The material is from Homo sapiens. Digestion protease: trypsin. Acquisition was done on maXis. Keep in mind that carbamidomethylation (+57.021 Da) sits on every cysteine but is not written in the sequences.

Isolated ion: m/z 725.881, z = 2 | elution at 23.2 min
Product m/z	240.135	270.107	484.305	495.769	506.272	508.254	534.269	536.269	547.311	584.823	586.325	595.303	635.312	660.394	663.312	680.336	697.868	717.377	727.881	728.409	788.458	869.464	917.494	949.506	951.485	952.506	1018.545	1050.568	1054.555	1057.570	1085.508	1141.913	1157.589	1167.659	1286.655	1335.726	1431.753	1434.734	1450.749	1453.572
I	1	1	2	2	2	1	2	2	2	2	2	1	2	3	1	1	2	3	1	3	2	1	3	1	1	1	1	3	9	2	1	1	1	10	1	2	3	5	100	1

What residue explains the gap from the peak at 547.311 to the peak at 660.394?
The match is leucine or isoleucine (L/I): gap 113.083, residue mass 113.084.

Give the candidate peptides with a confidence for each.
- GPELHEQLLSAEK (very high)

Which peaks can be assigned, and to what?
547.31 [y5] | 660.39 [y6 +L] | 788.46 [y7 +Q] | 917.49 [y8 +E] | 1054.56 [y9 +H] | 534.27 [b5] | 663.31 [b6 +E] | 1157.59 [b11-H2O] | 506.27 [a5] | 717.38 [parent-NH3^2+] | 508.25 [LHEQ internal]

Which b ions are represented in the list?
b5 and b6.

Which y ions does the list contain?
y5, y6, y7, y8 and y9.

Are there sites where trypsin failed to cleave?
Zero.